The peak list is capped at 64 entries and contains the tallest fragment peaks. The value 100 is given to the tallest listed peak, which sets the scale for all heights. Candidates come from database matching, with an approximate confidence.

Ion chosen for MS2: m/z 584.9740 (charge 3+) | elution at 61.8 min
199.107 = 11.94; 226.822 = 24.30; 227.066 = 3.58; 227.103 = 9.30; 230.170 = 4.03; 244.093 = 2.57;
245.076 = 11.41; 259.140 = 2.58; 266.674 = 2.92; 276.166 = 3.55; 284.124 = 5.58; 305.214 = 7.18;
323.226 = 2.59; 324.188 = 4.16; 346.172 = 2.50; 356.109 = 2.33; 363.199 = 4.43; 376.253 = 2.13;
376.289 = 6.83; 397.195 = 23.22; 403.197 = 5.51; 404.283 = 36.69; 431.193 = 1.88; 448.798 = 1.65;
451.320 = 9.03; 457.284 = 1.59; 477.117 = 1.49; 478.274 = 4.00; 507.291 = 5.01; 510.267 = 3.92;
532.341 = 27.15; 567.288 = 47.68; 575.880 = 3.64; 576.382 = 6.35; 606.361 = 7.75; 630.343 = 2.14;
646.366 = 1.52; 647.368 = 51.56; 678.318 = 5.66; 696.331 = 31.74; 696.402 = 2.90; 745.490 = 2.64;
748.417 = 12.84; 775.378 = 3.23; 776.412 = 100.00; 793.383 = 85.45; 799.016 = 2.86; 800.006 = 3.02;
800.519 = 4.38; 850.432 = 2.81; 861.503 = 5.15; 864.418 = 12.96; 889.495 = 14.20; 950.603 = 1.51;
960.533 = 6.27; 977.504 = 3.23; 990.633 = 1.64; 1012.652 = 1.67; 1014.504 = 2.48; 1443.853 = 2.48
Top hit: [TMTpro]-VQDELAPEGFSTR
Match probability: 0.99
Modifications: a TMTpro tag on the N-terminus
Molecular formula: C70[13C]7H122N18[15N]2O26
Theoretical neutral mass: 1751.9015 Da
Error: -0.7 ppm
Bonds covered: 11 of 12
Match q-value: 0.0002
Taxon: Bdellovibrio bacteriovorus
Neutral mass: 1751.900 Da
Order not shown by the fragments: T12-R13
Assignments:
internal PE-CO: 199.107
internal DE-H2O: 227.066
internal PE: 227.103
internal QD: 244.093
internal DE: 245.076
y2-NH3: 259.140
y2: 276.166
internal PEG: 284.124
intact tag: 305.214
y3-NH3: 346.172
y3: 363.199
a1: 376.289
y7 2+: 397.195
b1: 404.283
internal PEGF: 431.193
y4: 510.267
b2: 532.341
y5: 567.288
b3-NH3: 630.343
b3: 647.368
y6-H2O: 678.318
y6: 696.331
a4: 748.417
y7-H2O: 775.378
b4: 776.412
y7: 793.383
a5: 861.503
y8: 864.418
b5: 889.495
b6: 960.533
y9: 977.504

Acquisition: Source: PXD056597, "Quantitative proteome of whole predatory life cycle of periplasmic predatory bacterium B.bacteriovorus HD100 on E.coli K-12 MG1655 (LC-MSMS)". Sample from Bdellovibrio bacteriovorus HD100. Recorded for this sample: strain: HD100 and K-12 MG1655; material: cell pellet; genotype: wild type; medium: Ca/HEPES buffer. Enzymatic digestion was performed using trypsin. The peptides were measured on Orbitrap Fusion Lumos.